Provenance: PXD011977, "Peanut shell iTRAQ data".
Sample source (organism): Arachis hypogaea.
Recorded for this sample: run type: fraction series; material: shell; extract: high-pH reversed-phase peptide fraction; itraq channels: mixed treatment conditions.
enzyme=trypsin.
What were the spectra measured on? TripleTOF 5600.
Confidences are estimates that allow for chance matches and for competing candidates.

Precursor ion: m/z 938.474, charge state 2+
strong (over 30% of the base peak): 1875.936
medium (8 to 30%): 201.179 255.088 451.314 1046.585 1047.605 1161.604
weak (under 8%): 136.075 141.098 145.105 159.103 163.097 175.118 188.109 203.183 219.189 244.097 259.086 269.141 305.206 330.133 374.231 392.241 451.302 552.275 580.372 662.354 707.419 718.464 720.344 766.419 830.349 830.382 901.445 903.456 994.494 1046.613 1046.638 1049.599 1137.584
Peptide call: (itraq8)-SC(cam)YN(deam)AQEIAVFLR (0.80); or another sequence or form (0.20)
Explained peaks: 1875.936 parent, 1161.604 y10, 830.349 b4, 392.241 b1, 718.464 y6, 1046.613 y9, 175.118 y1, 552.275 b2, 136.075 immonium Y